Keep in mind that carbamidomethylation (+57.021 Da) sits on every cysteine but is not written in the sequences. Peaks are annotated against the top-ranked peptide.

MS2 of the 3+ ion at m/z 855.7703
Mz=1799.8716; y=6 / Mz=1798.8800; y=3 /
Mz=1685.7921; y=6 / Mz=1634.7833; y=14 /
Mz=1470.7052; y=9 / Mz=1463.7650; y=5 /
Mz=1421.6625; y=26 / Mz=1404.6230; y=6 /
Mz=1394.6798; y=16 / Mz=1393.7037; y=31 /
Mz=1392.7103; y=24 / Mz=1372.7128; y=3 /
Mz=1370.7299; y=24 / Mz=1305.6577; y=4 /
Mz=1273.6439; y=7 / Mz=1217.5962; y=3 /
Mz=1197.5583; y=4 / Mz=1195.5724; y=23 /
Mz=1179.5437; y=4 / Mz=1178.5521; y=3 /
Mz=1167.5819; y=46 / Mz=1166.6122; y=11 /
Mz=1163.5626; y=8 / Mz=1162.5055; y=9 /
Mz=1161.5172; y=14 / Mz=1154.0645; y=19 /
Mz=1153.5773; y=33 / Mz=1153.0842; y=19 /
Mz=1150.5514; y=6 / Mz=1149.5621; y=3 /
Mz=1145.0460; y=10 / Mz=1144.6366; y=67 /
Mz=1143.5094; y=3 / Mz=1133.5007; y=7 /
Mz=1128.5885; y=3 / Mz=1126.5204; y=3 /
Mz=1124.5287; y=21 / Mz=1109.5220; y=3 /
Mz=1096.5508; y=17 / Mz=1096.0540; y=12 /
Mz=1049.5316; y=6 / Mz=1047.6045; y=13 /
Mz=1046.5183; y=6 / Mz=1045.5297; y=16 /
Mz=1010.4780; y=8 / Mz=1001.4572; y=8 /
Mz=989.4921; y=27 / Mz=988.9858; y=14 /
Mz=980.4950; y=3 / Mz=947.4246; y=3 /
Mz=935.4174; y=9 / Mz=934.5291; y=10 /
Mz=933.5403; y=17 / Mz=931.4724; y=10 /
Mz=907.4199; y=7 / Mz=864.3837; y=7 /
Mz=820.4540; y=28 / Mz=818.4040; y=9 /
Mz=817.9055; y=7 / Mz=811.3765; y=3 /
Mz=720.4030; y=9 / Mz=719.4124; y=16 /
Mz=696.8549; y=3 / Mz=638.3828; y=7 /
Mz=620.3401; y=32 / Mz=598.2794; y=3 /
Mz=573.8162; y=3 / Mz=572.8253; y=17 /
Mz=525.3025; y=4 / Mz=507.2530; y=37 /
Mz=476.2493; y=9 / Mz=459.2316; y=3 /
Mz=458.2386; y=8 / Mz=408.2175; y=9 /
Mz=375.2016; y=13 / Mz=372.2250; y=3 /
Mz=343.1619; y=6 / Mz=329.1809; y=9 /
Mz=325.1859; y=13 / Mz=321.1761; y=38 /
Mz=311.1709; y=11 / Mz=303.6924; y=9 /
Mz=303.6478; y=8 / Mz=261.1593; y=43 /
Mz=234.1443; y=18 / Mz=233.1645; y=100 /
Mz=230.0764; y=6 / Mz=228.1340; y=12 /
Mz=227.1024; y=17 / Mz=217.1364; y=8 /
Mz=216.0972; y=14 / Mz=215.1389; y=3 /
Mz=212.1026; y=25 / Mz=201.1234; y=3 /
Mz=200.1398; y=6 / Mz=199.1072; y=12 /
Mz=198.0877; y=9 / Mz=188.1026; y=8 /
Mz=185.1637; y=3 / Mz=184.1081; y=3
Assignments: internal PN-CO = 184.1081; internal NT-CO = 188.1026; internal NT-H2O = 198.0877; internal LN-CO = 200.1398; internal TV = 201.1234; internal PN = 212.1026; internal TL = 215.1389; internal NT = 216.0972; internal LN = 228.1340; internal DN = 230.0764; a2 = 233.1645; y2 = 234.1443; b2 = 261.1593; internal LNT-H2O = 311.1709; y3 = 321.1761; internal PNL = 325.1859; internal LNT = 329.1809; internal LDN = 343.1619; b3 = 375.2016; b4-H2O = 458.2386; b4 = 476.2493; y4 = 507.2530; internal PNLTV = 525.3025; y10++ = 572.8253; y5 = 620.3401; internal PNLTVL = 638.3828; y12++ = 696.8549; y6 = 719.4124; y15++ = 817.9055; b7 = 818.4040; y7 = 820.4540; y8 = 933.5403; y18++ = 988.9858; y18++ M+1 = 989.4921; y19++ = 1045.5297; y20++ = 1096.0540; y20++ M+1 = 1096.5508; y10 = 1144.6366; y21++ = 1153.0842; y21++ M+1 = 1153.5773; y12 = 1392.7103; y12 M+1 = 1393.7037; b13-NH3 = 1404.6230; b13 = 1421.6625; y13 = 1463.7650
Top candidate: FLNTLDNIGNAPEPNLTVLWSSK, carrying a sodium ion in place of a proton (+21.982 Da) at an undetermined site (90%)
Protein: Formate acetyltransferase (pfl, Q59934)
Residues: 351-373
Neutral mass: 2564.289 Da

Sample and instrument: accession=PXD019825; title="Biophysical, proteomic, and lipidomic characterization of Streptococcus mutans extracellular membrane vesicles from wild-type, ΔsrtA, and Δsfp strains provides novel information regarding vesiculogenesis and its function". The sample comes from Streptococcus mutans serotype C. Sample conditions: material: cytoplasmic membrane; medium: Terleckyj defined medium; genotype: wild type. Digestion protease: trypsin. The spectra were recorded on Q Exactive HF.